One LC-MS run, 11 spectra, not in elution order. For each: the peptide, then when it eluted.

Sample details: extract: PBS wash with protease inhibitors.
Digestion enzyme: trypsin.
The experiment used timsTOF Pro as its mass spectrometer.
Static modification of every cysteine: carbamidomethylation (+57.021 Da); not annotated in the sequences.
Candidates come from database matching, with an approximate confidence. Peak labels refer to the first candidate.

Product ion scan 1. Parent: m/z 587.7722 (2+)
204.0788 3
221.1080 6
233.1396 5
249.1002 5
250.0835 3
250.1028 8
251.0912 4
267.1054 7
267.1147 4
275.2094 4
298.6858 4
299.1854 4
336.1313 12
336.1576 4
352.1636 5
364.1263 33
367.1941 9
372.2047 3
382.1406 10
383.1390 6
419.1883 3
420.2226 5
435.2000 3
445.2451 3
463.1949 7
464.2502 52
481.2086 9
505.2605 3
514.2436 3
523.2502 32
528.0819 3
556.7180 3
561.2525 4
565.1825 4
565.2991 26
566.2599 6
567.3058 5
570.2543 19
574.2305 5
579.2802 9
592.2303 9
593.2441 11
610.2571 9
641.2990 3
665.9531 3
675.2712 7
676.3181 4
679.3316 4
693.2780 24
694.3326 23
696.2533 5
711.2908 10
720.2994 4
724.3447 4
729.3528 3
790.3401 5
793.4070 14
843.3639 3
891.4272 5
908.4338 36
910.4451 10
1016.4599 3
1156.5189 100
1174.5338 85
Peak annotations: 1174.5338 [parent+], 464.2502 [y4+], 908.4338 [y8+], 364.1263 [b3-H2O+], 523.2502 [y9++], 565.2991 [y5+], 693.2780 [b6-H2O+], 694.3326 [y6+], 793.4070 [y7+], 382.1406 [b3+], 711.2908 [b6+], 592.2303 [b5-H2O+], 367.1941 [y3+], 610.2571 [b5+], 481.2086 [b4+], 463.1949 [b4-H2O+], 267.1054 [b2+], 249.1002 [b2-H2O+], 352.1636 [internal-HDV], 790.3401 [b7-H2O+], 891.4272 [y8-NH3+], 676.3181 [y6-H2O+], 419.1883 [internal-TPYG], 514.2436 [y9-H2O++]
Assignment: EHDVETPYGK
Certainty: confident, 99%
Elution time: 16.1 minutes

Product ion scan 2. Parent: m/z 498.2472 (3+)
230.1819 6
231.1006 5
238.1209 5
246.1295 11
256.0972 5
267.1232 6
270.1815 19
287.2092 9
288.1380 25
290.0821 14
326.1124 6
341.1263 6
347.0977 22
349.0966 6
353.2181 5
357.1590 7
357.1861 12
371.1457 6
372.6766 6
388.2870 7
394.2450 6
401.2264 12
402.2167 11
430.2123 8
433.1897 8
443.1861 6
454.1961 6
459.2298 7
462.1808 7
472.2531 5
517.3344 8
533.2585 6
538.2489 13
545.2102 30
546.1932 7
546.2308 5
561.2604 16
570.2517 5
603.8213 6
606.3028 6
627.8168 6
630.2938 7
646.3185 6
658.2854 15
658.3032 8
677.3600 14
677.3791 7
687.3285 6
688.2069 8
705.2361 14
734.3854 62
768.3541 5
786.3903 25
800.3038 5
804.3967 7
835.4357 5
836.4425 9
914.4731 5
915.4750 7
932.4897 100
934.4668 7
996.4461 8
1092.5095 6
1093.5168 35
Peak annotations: 932.4897 [y8+], 734.3854 [y6+], 288.1380 [b3+], 270.1815 [internal-GVL], 561.2604 [b5+], 658.2854 [internal-PTGCEL], 677.3600 [y5+], 538.2489 [y9-NH3++], 401.2264 [b4+], 430.2123 [internal-GVLC], 517.3344 [y4+], 658.3032 [b6+], 388.2870 [y3+], 915.4750 [y8-NH3+], 533.2585 [a5+], 1092.5095 [y9+], 835.4357 [y7+], 914.4731 [y8-H2O+]
Assignment: MGVLCPTGCELKK
Certainty: confident, 99%
Elution time: 31.9 minutes

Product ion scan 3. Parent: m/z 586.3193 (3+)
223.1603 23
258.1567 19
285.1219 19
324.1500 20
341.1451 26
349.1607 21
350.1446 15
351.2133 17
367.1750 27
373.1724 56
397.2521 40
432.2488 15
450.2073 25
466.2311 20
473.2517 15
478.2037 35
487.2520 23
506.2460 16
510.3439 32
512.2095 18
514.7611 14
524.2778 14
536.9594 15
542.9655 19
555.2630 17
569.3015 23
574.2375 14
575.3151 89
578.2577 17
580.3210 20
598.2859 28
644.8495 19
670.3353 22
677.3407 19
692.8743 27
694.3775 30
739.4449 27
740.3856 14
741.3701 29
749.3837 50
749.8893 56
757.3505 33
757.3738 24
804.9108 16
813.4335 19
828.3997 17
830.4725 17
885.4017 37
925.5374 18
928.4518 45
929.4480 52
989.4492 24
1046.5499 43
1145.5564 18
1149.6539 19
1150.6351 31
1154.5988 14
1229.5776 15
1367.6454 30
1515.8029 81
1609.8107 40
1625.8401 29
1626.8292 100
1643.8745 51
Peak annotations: 1626.8292 [y14-NH3+], 575.3151 [y10++], 1515.8029 [y13+], 749.8893 [y13-NH3++], 929.4480 [b8-H2O+], 1643.8745 [y14+], 749.3837 [b13++], 397.2521 [y3+], 510.3439 [y4+], 694.3775 [y12++], 1625.8401 [y14-H2O+], 367.1750 [internal-QTH], 739.4449 [y6+], 349.1607 [internal-QTH-H2O], 580.3210 [parent-H2O+++], 813.4335 [y14-H2O++], 1149.6539 [y10+], 1229.5776 [b11-H2O+], 740.3856 [b13-H2O++]
Assignment: LQQTHPQNATQIHLK
Certainty: confident, 99%
Elution time: 22.6 minutes

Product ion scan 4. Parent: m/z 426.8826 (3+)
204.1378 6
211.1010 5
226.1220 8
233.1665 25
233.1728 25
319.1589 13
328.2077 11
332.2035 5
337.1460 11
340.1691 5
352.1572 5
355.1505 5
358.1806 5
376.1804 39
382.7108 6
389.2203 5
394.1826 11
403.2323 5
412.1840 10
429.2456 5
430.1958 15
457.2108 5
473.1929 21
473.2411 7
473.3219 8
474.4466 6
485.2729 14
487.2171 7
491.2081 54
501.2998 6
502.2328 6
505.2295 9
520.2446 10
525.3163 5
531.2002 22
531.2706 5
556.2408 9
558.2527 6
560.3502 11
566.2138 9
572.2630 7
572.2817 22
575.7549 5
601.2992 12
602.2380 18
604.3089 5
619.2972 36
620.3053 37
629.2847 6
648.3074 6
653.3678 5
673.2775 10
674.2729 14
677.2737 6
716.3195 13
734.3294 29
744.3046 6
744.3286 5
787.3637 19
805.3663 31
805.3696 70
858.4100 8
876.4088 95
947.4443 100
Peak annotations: 947.4443 [y10+], 876.4088 [y9+], 805.3696 [y8+], 491.2081 [y5+], 376.1804 [y4+], 619.2972 [y6+], 734.3294 [y7+], 473.1929 [y5-H2O+], 787.3637 [y8-H2O+], 430.1958 [y9-NH3++], 716.3195 [y7-H2O+], 319.1589 [y3+], 601.2992 [y6-H2O+], 394.1826 [y8-H2O++], 858.4100 [y9-H2O+], 558.2527 [b12-NH3++], 204.1378 [y2+], 403.2323 [b4+], 332.2035 [b3+], 604.3089 [y12++]
Assignment: AFLAAADKDGDGK
Certainty: confident, 99%
Elution time: 22.4 minutes

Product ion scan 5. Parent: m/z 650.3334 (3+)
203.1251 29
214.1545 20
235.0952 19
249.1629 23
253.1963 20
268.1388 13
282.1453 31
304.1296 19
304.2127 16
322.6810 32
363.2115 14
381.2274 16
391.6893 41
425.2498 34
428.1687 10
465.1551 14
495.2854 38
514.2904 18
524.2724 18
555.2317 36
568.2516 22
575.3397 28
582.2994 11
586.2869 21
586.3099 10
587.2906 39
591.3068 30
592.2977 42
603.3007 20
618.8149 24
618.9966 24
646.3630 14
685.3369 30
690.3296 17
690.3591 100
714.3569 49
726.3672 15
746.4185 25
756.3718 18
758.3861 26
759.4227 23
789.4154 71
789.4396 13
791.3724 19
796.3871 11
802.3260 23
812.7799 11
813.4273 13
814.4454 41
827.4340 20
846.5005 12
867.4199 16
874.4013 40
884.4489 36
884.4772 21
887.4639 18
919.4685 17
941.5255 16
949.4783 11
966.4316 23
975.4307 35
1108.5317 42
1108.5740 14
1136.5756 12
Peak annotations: 690.3591 [b6+], 789.4154 [b7+], 714.3569 [y5+], 884.4489 [y7+], 586.2869 [y4+], 524.2724 [b9-H2O++], 919.4685 [y15++], 867.4199 [y7-NH3+], 1108.5740 [a10+], 268.1388 [b2+], 813.4273 [y6+], 1136.5756 [b10+], 796.3871 [y6-NH3+]
Assignment: (-17.03)-QRPPDLVEFAVQYFTR
Certainty: confident, 99%
Elution time: 82.5 minutes

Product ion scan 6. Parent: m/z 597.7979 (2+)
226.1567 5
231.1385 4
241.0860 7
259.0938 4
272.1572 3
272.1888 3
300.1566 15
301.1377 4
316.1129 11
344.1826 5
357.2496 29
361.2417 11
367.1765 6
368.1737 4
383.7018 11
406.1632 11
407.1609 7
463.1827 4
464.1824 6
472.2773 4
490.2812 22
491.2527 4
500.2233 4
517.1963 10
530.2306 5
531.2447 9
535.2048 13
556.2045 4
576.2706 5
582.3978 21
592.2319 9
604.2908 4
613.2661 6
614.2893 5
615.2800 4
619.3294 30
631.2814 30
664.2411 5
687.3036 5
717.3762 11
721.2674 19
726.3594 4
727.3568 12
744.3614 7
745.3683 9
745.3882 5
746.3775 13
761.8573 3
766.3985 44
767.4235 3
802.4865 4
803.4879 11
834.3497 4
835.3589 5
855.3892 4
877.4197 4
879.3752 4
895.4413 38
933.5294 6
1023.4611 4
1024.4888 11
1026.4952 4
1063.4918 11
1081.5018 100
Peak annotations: 1081.5018 [y9+], 766.3985 [y6+], 895.4413 [y7+], 619.3294 [y5+], 490.2812 [y4+], 300.1566 [b3+], 535.2048 [internal-EEFE], 383.7018 [y6++], 1024.4888 [y8+], 406.1632 [internal-EEF], 1063.4918 [y9-H2O+], 361.2417 [y3+], 316.1129 [internal-GEE], 687.3036 [b6-H2O+], 576.2706 [b5+], 344.1826 [internal-EIT], 834.3497 [b7+], 463.1827 [internal-GEEF], 877.4197 [y7-H2O+], 472.2773 [y4-H2O+], 259.0938 [internal-EE], 272.1572 [a3+]
Assignment: IGEEFEEITK
Certainty: confident, 99%
Elution time: 38.4 minutes

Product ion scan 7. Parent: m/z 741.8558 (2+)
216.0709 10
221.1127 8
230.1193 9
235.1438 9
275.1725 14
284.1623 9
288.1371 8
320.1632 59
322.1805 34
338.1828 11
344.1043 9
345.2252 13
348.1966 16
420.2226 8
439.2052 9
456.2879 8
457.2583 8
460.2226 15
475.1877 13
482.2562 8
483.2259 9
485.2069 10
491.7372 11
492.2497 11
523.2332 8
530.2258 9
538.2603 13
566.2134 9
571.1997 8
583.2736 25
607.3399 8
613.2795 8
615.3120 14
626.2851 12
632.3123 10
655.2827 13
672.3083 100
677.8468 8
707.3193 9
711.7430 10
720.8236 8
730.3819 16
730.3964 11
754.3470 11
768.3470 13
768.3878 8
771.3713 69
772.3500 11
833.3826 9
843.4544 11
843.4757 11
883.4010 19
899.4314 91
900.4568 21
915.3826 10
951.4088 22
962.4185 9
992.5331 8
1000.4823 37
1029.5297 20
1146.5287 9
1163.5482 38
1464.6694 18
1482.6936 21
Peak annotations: 672.3083 [y5+], 899.4314 [y7+], 771.3713 [y6+], 320.1632 [b3+], 1163.5482 [y9+], 1000.4823 [y8+], 1482.6936 [parent+], 655.2827 [y5-NH3+], 338.1828 [y2+], 754.3470 [y6-NH3+], 491.7372 [y8-H2O++], 1146.5287 [y9-NH3+], 483.2259 [b4+]
Assignment: YGVYTQVGNYYR
Certainty: confident, 99%
Elution time: 37.7 minutes

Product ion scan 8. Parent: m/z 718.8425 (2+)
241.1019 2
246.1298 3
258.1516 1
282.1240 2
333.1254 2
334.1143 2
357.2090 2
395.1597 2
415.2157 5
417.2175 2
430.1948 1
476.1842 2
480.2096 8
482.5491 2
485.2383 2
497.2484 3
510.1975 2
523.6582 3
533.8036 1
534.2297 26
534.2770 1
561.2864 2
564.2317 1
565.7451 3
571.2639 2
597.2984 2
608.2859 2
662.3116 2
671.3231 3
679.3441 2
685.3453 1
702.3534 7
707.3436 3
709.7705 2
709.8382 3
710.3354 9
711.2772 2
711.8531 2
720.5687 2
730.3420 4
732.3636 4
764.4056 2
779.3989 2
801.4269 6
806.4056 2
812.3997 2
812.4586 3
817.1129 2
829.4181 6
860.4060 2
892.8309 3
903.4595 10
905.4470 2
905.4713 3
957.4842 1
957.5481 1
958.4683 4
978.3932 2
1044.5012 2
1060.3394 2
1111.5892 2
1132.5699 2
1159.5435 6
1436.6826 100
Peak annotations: 1436.6826 [parent+], 534.2297 [b4+], 903.4595 [y8+], 710.3354 [parent-NH3++], 480.2096 [y4+], 702.3534 [a6+], 801.4269 [a7+], 829.4181 [b7+], 1159.5435 [b10+], 415.2157 [b7++], 730.3420 [b6+], 709.8382 [parent-H2O++], 707.3436 [y6+], 571.2639 [b10-H2O++], 812.3997 [b7-NH3+], 1044.5012 [b9+], 806.4056 [y7+], 430.1948 [internal-VQSD], 957.4842 [b8+]
Assignment: RFDDPVVQSDMK
Certainty: confident, 99%
Elution time: 30.0 minutes

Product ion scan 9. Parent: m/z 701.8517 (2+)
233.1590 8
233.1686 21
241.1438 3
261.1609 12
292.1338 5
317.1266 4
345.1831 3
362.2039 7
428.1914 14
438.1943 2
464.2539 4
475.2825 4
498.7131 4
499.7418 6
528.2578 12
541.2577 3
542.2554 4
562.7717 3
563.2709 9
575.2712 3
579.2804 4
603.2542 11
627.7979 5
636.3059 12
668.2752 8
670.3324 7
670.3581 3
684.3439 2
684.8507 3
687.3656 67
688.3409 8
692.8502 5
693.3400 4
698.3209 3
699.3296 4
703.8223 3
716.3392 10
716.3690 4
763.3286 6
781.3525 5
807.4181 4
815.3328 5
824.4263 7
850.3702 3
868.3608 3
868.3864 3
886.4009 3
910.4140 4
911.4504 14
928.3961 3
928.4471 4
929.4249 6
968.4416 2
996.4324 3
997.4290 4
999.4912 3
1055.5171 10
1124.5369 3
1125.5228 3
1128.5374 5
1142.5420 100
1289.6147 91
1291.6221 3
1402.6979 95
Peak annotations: 1142.5420 [y11+], 1402.6979 [parent+], 1289.6147 [y12+], 687.3656 [y6+], 233.1686 [a2+], 911.4504 [y8+], 261.1609 [b2+], 636.3059 [y12-H2O++], 528.2578 [y10++], 716.3392 [b7+], 1055.5171 [y10+], 563.2709 [y11-NH3++], 688.3409 [a7+], 670.3324 [y6-NH3+], 824.4263 [y7+], 362.2039 [y3+], 499.7418 [y9++], 692.8502 [parent-H2O++], 1128.5374 [b11+], 475.2825 [y4+], 693.3400 [parent-NH3++], 579.2804 [b6+], 910.4140 [b9-H2O+], 562.7717 [y11-H2O++], 1125.5228 [y11-NH3+], 698.3209 [b7-H2O+], 1124.5369 [y11-H2O+], 345.1831 [y3-NH3+]
Assignment: IFSGSSHPDLSQK
Certainty: confident, 99%
Elution time: 24.1 minutes

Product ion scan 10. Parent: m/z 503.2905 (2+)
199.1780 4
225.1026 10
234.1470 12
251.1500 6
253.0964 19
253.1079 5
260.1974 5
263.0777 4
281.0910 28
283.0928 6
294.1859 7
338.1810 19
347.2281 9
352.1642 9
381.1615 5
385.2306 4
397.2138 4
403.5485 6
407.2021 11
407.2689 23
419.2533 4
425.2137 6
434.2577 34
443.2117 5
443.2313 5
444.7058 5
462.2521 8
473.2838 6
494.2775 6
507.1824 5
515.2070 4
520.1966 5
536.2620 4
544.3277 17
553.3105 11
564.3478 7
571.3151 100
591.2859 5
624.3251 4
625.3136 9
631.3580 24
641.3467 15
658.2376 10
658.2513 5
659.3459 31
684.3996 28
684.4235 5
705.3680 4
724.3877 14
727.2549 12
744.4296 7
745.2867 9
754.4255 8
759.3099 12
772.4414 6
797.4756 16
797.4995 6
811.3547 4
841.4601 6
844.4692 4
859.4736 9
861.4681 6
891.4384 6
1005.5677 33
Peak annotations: 571.3151 [y5+], 434.2577 [y4+], 1005.5677 [parent+], 659.3459 [b6+], 684.3996 [y6+], 631.3580 [a6+], 338.1810 [internal-IHS], 641.3467 [b6-H2O+], 234.1470 [y2+], 553.3105 [y5-H2O+], 859.4736 [b8+], 347.2281 [y3+], 754.4255 [b7-H2O+], 294.1859 [a3+], 797.4995 [y7+], 841.4601 [b8-H2O+], 425.2137 [internal-HSLS], 494.2775 [parent-H2O++], 772.4414 [b7+]
Assignment: (-17.03)-QPLIHSLSK
Certainty: confident, 99%
Elution time: 27.2 minutes

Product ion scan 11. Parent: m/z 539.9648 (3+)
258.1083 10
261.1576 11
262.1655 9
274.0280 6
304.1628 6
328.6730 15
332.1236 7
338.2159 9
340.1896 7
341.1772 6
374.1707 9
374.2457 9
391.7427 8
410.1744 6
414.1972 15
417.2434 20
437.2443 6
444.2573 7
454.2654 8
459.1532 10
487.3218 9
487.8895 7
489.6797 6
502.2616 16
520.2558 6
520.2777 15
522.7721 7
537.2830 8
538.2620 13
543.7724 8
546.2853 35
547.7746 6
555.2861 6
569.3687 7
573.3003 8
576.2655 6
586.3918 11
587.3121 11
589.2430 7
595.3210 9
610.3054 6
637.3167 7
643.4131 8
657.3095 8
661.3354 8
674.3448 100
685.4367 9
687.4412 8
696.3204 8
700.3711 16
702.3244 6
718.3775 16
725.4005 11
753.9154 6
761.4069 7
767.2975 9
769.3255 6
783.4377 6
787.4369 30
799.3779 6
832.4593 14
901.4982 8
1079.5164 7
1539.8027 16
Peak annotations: 674.3448 [y5+], 546.2853 [y4+], 787.4369 [y6+], 417.2434 [y3+], 502.2616 [b4-H2O+], 718.3775 [b6+], 700.3711 [b6-H2O+], 328.6730 [y5-H2O++], 520.2777 [b4+], 657.3095 [y5-NH3+], 340.1896 [b3-NH3+], 304.1628 [y2+]
Assignment: LDKYPTLLQELER
Certainty: confident, 99%
Elution time: 53.1 minutes